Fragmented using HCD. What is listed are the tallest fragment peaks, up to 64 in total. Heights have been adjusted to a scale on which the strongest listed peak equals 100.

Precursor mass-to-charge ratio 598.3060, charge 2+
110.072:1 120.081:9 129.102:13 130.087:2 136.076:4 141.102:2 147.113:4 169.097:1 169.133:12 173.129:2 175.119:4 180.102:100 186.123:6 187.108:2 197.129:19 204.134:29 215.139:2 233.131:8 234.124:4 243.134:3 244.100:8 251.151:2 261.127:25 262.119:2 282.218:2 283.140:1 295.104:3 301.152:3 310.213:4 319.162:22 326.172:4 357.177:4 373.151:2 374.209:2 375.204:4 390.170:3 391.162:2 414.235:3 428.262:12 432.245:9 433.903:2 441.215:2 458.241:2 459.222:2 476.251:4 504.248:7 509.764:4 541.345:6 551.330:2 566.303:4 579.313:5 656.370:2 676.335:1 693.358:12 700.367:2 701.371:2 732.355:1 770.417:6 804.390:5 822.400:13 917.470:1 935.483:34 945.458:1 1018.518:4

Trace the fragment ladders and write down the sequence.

A neutral mass of 1194.597 Da follows from the precursor at m/z 598.3060 with charge 2+.

Series: y; read from: C-terminus; start: water plus a proton (19.018):
y1 147.113: +128.095 = K
y2 204.134: +57.021 = G
y3 319.162: +115.028 = D
y4 432.245: +113.083 = L/I
y5 579.313: +147.068 = F
y6 693.358: +114.045 = N
y7 822.400: +129.042 = E
y8 935.483: +113.083 = L/I
Delta mass, final y ion to intact peptide (MH+): 260.12 = possibly L/I + M(+15.99), or P + Y (order not shown)

The b ladder begins at 1.007 (a proton) and is read from the N-terminus:
b2 261.127: +260.120 = possibly L/I + M(+15.99), or P + Y (order not shown)
b3 374.209: +113.082 = L/I

What the steps support is [260.120]LENFLDGK; they leave the rest open. Mass does not tell L from I, so L stands for either.

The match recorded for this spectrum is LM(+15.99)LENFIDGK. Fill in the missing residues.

- LM(+15.99): calculated 260.119, observed 260.120
Whole peptide: calculated 1194.595 Da, measured 1194.597.

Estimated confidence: 99%
Peaks accounted for: [(120.081, "immonium F"), (129.102, "y1-H2O"), (130.087, "y1-NH3"), (147.113, "y1"), (186.123, "y2-H2O"), (187.108, "y2-NH3"), (197.129, "b2-CH4SO"), (204.134, "y2"), (215.139, "int(LE-CO)"), (233.131, "a2"), (234.124, "int(NF-CO)"), (243.134, "int(LE)"), (261.127, "b2"), (262.119, "int(NF)"), (301.152, "y3-H2O"), (310.213, "b3-CH4SO"), (319.162, "y3"), (357.177, "int(LEN)"), (373.151, "int(ENF-H2O)"), (374.209, "b3"), (375.204, "int(NFI)"), (390.170, "int(M(+15.99)LE)"), (391.162, "int(ENF)"), (414.235, "y4-H2O"), (432.245, "y4"), (504.248, "int(LENF)"), (566.303, "prec-CH4SO 2+"), (579.313, "y5"), (676.335, "y6-NH3"), (693.358, "y6"), (700.367, "b6-CH4SO"), (804.390, "y7-H2O"), (822.400, "y7"), (917.470, "y8-H2O"), (935.483, "y8"), (1018.518, "y9-CH4SO")]